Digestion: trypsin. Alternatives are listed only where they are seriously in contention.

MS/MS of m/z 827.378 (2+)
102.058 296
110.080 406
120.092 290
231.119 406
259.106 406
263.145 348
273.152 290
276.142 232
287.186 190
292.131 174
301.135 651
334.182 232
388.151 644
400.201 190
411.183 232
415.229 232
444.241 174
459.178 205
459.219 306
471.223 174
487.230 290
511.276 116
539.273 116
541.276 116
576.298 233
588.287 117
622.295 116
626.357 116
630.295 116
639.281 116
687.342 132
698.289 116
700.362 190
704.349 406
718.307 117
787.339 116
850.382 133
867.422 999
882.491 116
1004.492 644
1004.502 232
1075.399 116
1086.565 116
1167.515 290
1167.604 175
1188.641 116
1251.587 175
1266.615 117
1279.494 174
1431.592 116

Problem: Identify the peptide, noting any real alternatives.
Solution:
1. (pyro)-QFEVYHYQSGGISR (prob. 0.99)

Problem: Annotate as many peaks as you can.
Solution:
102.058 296 ?
110.080 406 ?
120.092 290 ?
231.119 406 a2
259.106 406 b2
263.145 348 ?
273.152 290 ?
276.142 232 ?
287.186 190 ?
292.131 174 internal-YQ
301.135 651 ?
334.182 232 ?
388.151 644 b3
400.201 190 internal-VYH
411.183 232 ?
415.229 232 y4-NH3
444.241 174 ?
459.178 205 ?
459.219 306 a4
471.223 174 ?
487.230 290 b4
511.276 116 ?
539.273 116 ?
541.276 116 ?
576.298 233 y6
588.287 117 ?
622.295 116 ?
626.357 116 ?
630.295 116 ?
639.281 116 ?
687.342 132 y7-NH3
698.289 116 ?
700.362 190 ?
704.349 406 y7
718.307 117 ?
787.339 116 b6
850.382 133 y8-NH3
867.422 999 y8
882.491 116 ?
1004.492 644 y9
1004.502 232 ?
1075.399 116 ?
1086.565 116 ?
1167.515 290 y10
1167.604 175 ?
1188.641 116 ?
1251.587 175 ?
1266.615 117 y11
1279.494 174 b11
1431.592 116 ?

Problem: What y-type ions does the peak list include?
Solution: y6, y7, y8, y9, y10 and y11.